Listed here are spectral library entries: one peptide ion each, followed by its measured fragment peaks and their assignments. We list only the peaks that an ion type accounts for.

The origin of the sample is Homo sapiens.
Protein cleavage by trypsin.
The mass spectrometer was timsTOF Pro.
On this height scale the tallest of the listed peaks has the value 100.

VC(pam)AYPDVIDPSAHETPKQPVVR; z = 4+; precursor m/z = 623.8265
312.154 12 int PDV
345.160 10 b3
470.312 22 y4
480.229 11 a4
508.223 18 b4
522.231 11 int PSAHE
598.376 13 y5
605.267 11 b5
714.392 13 y13-H2O++
720.296 11 b6
791.377 18 a7
819.374 16 b7
823.516 51 y7
924.565 17 y8
993.023 13 y18++
1053.612 14 y9
1054.606 17 y9 isotope
1445.788 100 y13
1542.789 12 y14-H2O
1560.811 41 y14
Match confidence: high

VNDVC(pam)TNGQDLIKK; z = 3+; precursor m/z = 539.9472
230.077 7 int ND
329.146 26 b3
388.294 10 y3
501.377 15 y4
503.196 6 int NDVC(pam)
587.302 11 y10-NH3++
616.404 29 y5
694.353 9 y12-NH3++
801.483 37 y7
898.494 7 y8-NH3
915.525 47 y8
999.549 19 y9-NH3
1016.571 69 y9
1173.595 13 y10-NH3
1190.620 100 y10
1289.689 24 y11
1404.716 30 y12
1501.735 19 y13-NH3
1518.764 31 y13
Match confidence: high